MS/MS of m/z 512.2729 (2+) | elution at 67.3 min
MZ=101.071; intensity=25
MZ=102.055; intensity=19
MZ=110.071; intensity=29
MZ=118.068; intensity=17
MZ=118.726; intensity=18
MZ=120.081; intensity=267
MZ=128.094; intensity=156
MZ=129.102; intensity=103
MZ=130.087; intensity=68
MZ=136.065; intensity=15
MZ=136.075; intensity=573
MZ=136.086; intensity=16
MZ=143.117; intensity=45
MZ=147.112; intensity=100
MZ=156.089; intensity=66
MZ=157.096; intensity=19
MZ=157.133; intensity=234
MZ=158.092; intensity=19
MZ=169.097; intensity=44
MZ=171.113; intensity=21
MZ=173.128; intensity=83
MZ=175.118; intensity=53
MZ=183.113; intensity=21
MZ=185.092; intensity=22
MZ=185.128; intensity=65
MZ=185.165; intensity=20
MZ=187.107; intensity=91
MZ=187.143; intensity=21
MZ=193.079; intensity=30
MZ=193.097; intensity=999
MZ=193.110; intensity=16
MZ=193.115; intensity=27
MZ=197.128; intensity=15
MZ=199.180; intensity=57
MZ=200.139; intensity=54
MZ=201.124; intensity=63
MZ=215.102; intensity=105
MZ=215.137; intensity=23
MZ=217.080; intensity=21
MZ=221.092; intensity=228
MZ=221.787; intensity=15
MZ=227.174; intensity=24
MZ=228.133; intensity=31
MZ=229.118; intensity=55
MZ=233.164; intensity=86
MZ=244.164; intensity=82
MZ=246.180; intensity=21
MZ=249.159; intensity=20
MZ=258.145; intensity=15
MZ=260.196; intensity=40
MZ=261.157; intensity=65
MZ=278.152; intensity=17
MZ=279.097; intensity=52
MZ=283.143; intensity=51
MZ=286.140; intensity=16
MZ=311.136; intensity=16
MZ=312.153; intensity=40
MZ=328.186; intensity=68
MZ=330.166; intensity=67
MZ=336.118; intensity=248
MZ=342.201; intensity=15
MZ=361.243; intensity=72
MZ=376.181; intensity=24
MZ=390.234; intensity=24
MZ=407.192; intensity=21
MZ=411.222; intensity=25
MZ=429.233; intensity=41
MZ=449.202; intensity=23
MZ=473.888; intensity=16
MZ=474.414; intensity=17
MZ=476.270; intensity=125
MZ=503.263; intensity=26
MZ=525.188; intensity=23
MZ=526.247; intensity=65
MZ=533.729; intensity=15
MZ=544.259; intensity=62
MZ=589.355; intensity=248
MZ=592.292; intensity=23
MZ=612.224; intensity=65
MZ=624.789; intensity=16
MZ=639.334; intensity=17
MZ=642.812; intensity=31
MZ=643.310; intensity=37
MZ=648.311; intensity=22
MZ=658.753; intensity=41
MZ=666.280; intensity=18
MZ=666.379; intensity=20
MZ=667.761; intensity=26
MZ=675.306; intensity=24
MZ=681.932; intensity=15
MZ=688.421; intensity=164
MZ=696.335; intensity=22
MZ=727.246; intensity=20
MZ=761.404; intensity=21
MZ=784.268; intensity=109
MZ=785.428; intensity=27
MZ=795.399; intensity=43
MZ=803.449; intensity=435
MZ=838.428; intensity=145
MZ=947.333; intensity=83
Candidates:
- GYDVIDTIK (almost certain, 99%)
PTMs: none
Chemical formula: C46H74N10O16
Calculated mass: 1022.5284 Da
Precursor mass error: +2.8 ppm
Cleavages seen: 7 of 8
Measured neutral mass: 1022.531 Da
Stretches of unproven order: G1-Y2
Matched peaks:
  147.112 y1
  260.196 y2
  361.243 y3
  476.270 y4
  589.355 y5
  688.421 y6
  803.449 y7
  221.092 b2
  336.118 b3
  129.102 y1-H2O
  130.087 y1-NH3
  193.097 a2
  503.263 parent-H2O++
  187.107 int(DV-CO)
  187.143 int(TI-CO)
  197.128 int(TI-H2O)
  201.124 int(ID-CO)
  215.102 int(DV)
  215.137 int(TI)
  217.080 int(DT)
  229.118 int(ID)
  279.097 int(YD)
  312.153 int(IDT-H2O)
  328.186 int(DVI)
  330.166 int(IDT)
  429.233 int(VIDT)
  136.075 imm(Y)

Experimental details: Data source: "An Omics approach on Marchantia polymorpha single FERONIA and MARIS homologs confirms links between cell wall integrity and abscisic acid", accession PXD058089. Species of origin: Marchantia polymorpha. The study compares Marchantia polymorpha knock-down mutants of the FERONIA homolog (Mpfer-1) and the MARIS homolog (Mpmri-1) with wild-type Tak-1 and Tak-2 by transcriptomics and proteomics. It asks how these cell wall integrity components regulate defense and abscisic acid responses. Conditions of this sample: run type: fraction series; material: thallus with rhizoids; pooled conditions: Tak-1, Tak-2, Mpfer-1, Mpmri-1; extract: strong cation exchange fractionation; fraction: SCX fraction 6. The protein sample was treated with trypsin for digestion. The spectra come from Q Exactive Plus, and fragmentation was by HCD.